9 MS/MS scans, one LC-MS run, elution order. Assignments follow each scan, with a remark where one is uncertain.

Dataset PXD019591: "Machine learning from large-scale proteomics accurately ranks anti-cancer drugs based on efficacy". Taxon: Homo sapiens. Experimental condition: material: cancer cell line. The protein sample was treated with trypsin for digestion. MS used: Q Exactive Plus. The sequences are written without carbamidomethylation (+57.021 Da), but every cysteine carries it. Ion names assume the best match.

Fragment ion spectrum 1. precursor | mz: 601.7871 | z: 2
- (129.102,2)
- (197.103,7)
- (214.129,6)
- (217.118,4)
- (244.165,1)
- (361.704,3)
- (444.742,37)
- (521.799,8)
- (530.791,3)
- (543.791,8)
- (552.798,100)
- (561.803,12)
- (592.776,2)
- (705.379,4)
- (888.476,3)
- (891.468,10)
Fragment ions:
* 197.10 = b2-NH3
* 214.13 = b2
* 217.12 = y2
* 361.70 = b7²⁺
* 444.74 = b9-H3PO4²⁺
* 552.80 = p-H3PO4²⁺
* 592.78 = p-H2O²⁺
* 705.38 = b7-NH3
* 888.48 = b9-H3PO4
* 891.47 = y9-H3PO4
First choice: GRPARPSPS[Phospho]PT
Probability: 0.65

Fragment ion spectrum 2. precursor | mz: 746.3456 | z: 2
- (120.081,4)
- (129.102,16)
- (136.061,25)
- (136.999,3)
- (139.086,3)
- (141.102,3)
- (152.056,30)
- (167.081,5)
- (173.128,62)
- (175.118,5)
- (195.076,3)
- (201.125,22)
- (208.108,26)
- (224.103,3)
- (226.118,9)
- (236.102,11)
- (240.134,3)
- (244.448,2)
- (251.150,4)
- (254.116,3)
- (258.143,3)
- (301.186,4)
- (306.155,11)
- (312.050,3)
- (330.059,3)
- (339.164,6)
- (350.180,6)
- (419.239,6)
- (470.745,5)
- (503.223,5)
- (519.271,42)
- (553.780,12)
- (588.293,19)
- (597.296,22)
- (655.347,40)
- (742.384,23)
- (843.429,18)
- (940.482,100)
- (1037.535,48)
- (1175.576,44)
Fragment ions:
* 173.13 = a2
* 201.13 = b2
* 470.75 = y10²⁺
* 519.27 = y11²⁺
* 553.78 = y12-H3PO4²⁺
* 597.30 = y13-H3PO4²⁺
* 655.35 = y7
* 742.38 = y8
* 843.43 = y9
* 940.48 = y10
* 1037.54 = y11
First choice: TVSS[Phospho]PPTSPRPGSAA
Probability: 0.90
Runners-up: TVS[Phospho]SPPTSPRPGSAA, 0.05
The peaks do not settle the modification site.
Elemental formula: C59H99N18O25P; Organism: Homo sapiens; Cleavage: one end was not made by the enzyme; Order not shown by the fragments: T1-V2, S3-S4, P9-A15

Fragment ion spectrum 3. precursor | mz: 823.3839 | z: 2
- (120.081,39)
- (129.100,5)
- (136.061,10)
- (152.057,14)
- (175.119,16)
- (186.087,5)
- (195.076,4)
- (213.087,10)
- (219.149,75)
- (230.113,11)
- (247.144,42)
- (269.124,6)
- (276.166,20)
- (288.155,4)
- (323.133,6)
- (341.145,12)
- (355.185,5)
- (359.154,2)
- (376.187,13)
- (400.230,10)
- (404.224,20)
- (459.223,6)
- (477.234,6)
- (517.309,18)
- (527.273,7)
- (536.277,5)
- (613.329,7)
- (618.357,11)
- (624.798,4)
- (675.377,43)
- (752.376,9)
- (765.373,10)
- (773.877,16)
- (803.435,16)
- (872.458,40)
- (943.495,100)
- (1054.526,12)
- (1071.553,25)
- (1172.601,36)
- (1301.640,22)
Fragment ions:
* 120.08 = imm F
* 175.12 = y1
* 186.09 = internal QG
* 219.15 = a2
* 230.11 = internal TQ
* 247.14 = b2
* 276.17 = y2
* 341.15 = internal ETQ-H2O
* 359.15 = internal ETQ
* 376.19 = b3
* 404.22 = y3
* 459.22 = b4-H2O
* 477.23 = b4
* 517.31 = y4
* 536.28 = y10-H3PO4²⁺
* 618.36 = y5
* 675.38 = y6
* 803.44 = y7
* 872.46 = y8-H3PO4
* 943.50 = y9-H3PO4
* 1071.55 = y10-H3PO4
* 1172.60 = y11-H3PO4
* 1301.64 = y12-H3PO4
First choice: FVETQAS[Phospho]QGTLQTR
Probability: 0.99
Elemental formula: C66H109N20O27P; Organism: Homo sapiens; Cleavage: one end was not made by the enzyme; Order not shown by the fragments: F1-V2, Q5-S7

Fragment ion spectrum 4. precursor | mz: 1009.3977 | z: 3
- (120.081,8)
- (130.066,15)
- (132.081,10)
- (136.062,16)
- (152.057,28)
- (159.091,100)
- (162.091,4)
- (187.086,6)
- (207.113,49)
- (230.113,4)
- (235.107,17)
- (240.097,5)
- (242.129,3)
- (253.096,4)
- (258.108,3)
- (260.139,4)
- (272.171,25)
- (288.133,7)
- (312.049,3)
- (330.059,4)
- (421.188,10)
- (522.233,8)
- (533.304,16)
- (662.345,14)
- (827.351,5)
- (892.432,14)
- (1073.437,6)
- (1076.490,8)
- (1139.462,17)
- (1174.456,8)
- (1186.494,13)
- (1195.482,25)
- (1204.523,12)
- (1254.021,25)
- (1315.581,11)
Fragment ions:
* 120.08 = imm F
* 159.09 = imm W
* 207.11 = a2
* 230.11 = internal TQ
* 235.11 = b2
* 240.10 = internal EQ-H2O
* 258.11 = internal EQ
* 260.14 = internal WT-CO
* 288.13 = internal WT
* 421.19 = b3
* 522.23 = b4
* 533.30 = y5
* 662.35 = y6
* 892.43 = y8
* 1076.49 = y10-H3PO4
* 1174.46 = y10
* 1204.52 = y11-H3PO4
First choice: SFWTQDSDENEQEQQS[Phospho]DTEEGSNKK
Probability: 0.85
Elemental formula: C119H177N34O57P; Organism: Homo sapiens; Cleavage: one end was not made by the enzyme; Order not shown by the fragments: S1-F2, Q5-Q15, S16-D17, T18-E19, G21-K25

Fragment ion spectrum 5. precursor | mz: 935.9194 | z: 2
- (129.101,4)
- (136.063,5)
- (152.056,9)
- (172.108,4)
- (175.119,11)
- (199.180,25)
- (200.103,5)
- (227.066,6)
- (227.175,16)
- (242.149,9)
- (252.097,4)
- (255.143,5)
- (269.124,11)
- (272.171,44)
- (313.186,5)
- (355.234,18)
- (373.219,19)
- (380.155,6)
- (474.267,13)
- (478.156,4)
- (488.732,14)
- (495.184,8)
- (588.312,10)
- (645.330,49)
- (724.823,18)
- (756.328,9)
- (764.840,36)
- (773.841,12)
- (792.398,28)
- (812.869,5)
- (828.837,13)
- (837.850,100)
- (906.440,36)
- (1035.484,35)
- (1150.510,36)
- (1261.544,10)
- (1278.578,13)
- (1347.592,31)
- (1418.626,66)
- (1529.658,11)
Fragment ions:
* 172.11 = internal QA-CO
* 175.12 = y1
* 199.18 = a2
* 200.10 = internal QA
* 227.18 = b2
* 242.15 = internal LQ
* 255.14 = y2-NH3
* 272.17 = y2
* 313.19 = internal LQA
* 355.23 = b3
* 373.22 = y3
* 474.27 = y4
* 588.31 = y5
* 645.33 = y6
* 773.84 = y14-H3PO4²⁺
* 792.40 = y7
* 906.44 = y8
* 1035.48 = y9
* 1150.51 = y10
* 1261.54 = y11-NH3
* 1278.58 = y11
* 1347.59 = y12-H3PO4
* 1418.63 = y13-H3PO4
First choice: LLQAS[Phospho]QDENFGNTTPR
Probability: 0.99
Elemental formula: C75H120N23O31P; Organism: Homo sapiens; Cleavage: one end was not made by the enzyme; Order not shown by the fragments: A4-S5

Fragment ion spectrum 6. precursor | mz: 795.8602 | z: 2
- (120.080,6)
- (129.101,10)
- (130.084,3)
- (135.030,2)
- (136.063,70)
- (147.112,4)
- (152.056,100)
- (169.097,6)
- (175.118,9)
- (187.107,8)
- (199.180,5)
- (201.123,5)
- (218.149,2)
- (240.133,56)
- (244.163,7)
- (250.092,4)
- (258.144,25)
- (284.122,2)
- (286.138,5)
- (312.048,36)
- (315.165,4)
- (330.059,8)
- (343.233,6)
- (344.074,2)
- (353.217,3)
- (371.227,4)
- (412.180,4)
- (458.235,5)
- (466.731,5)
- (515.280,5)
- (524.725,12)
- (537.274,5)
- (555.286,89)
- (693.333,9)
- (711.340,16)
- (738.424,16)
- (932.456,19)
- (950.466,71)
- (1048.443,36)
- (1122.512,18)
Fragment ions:
* 169.10 = internal PA
* 175.12 = y1
* 201.12 = internal SL
* 240.13 = b3-H2O
* 258.14 = b3
* 284.12 = internal DPA
* 286.14 = internal LGD
* 343.23 = a4
* 353.22 = b4-H2O
* 371.23 = b4
* 458.24 = y4
* 524.73 = y10²⁺
* 537.27 = y5-H2O
* 555.29 = y5
* 711.34 = y7-H3PO4
* 950.47 = y10-H3PO4
* 1048.44 = y10
* 1122.51 = y12-H3PO4
First choice: GSLLGDPAASS[Phospho]PPGER
Probability: 0.65
Runners-up: GSLLGDPAAS[Phospho]SPPGER, 0.20
The peaks do not settle the modification site.
Organism: Homo sapiens

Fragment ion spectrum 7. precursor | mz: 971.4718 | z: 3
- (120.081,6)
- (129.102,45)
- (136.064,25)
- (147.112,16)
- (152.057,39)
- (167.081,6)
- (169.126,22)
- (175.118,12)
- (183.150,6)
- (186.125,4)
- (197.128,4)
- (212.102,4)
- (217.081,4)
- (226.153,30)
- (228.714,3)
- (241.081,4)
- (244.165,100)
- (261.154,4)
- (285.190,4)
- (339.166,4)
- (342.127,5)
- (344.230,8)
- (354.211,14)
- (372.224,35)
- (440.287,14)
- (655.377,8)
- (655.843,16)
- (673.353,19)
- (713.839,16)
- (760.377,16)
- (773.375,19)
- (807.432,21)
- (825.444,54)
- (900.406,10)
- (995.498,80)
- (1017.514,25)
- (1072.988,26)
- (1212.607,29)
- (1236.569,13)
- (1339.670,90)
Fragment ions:
* 120.08 = imm F
* 129.10 = y1-H2O
* 147.11 = y1
* 186.13 = b2
* 197.13 = internal VP
* 212.10 = internal NP
* 226.15 = y2-H2O
* 244.17 = y2
* 342.13 = internal PDE
* 344.23 = a4
* 354.21 = b4-H2O
* 372.22 = b4
* 440.29 = y4
* 655.38 = y6
* 713.84 = b14²⁺
* 825.44 = b9-H3PO4
* 995.50 = y18²⁺
* 1072.99 = b20²⁺
* 1339.67 = y12
First choice: KGSVPLSSS[Phospho]PPATHFPDETEITNPVPK
Probability: 0.60
Runners-up: KGSVPLS[Phospho]SSPPATHFPDETEITNPVPK, 0.20; KGSVPLSS[Phospho]SPPATHFPDETEITNPVPK, 0.10
The peaks do not settle the modification site.
Organism: Homo sapiens

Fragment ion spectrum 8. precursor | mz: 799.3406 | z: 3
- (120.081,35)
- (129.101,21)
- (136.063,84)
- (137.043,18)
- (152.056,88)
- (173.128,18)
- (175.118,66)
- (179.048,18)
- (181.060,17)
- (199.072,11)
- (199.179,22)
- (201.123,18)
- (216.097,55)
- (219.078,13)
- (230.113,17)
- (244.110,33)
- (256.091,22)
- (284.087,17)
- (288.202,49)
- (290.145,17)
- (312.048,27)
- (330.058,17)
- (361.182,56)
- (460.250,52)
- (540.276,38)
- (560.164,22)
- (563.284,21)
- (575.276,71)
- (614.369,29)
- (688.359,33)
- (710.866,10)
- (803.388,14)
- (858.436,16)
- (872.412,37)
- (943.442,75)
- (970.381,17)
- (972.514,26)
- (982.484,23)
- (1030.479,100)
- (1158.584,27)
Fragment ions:
* 173.13 = internal SL-CO
* 175.12 = y1
* 199.07 = b2-NH3
* 201.12 = internal SL
* 216.10 = b2
* 219.08 = internal MS
* 290.15 = y2
* 361.18 = y3
* 460.25 = y4
* 575.28 = y5
* 688.36 = y6
* 803.39 = y7
* 872.41 = y8-H3PO4
* 943.44 = y9-H3PO4
* 970.38 = y8
* 1030.48 = y10-H3PO4
First choice: SQSSSLLDM[Oxidation]GNMSAS[Phospho]DLDVADR at M+1
Probability: 0.45
Runners-up: SQSSSLLDMGNM[Oxidation]SAS[Phospho]DLDVADR at M+1, 0.45
The peaks do not settle the modification site.
Organism: Homo sapiens

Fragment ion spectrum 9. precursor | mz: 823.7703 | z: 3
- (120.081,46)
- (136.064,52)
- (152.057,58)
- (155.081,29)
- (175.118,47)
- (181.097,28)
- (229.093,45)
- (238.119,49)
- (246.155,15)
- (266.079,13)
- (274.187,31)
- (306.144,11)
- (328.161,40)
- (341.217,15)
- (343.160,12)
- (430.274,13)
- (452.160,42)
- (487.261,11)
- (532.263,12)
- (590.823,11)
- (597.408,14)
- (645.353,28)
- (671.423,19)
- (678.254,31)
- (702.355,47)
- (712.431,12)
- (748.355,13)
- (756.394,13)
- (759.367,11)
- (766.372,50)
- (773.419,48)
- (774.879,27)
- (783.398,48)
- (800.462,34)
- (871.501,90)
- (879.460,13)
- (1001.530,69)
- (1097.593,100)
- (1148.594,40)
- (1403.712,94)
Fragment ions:
* 120.08 = imm F
* 155.08 = internal PG
* 175.12 = y1
* 229.09 = b2
* 274.19 = y2
* 306.14 = internal GTF
* 328.16 = b3
* 341.22 = internal NLI
* 343.16 = internal IDN
* 532.26 = y4
* 645.35 = y5
* 702.36 = y12²⁺
* 756.39 = y6-NH3
* 766.37 = b7-NH3
* 773.42 = y6
* 783.40 = b7
* 879.46 = b8-NH3
* 1001.53 = y8
* 1148.59 = y9
* 1403.71 = y12
First choice: NNVIDNLIVAPGTFEVQIEEVR
Probability: 0.99
Elemental formula: C109H177N29O36; Organism: Homo sapiens; Cleavage: one end was not made by the enzyme; Order not shown by the fragments: I4-L7, I8-A10, P11-T13, E15-V16